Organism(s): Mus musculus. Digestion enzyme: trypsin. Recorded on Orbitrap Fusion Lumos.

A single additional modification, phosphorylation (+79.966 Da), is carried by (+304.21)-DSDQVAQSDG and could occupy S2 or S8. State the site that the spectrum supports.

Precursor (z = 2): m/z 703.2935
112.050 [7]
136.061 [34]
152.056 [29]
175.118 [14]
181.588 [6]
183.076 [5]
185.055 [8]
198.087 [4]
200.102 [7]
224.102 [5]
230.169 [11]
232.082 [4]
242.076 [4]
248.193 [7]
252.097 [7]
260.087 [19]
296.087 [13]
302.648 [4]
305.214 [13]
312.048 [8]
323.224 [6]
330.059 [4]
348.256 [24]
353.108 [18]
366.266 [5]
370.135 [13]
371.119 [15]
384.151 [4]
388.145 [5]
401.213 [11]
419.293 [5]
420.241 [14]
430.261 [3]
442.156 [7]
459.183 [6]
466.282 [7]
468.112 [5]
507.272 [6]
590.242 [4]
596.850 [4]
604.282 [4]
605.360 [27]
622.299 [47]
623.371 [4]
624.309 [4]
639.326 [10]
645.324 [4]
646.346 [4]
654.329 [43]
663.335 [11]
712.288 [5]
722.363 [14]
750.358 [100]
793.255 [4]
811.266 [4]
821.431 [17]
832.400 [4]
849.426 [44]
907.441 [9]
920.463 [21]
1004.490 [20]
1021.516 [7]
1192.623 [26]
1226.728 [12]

S8 accounts for b3 at 622.299, b4 at 750.358 and b5 at 849.426, which S2 cannot do. The modification is located at S8, i.e. (+304.21)-DSDQVAQS(+79.97)DG.

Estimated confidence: 99%
Matched peaks: 750.358 [b4], 622.299 [b3], 849.426 [b5], 920.463 [b6], 260.087 [y3-H3PO4], 821.431 [a5], 722.363 [a4], 420.241 [b1], 305.214 [whole tag], 507.272 [b2], 459.183 [y5-H3PO4], 468.112 [y4-H2O], 388.145 [y4-H3PO4], 832.400 [b5-NH3]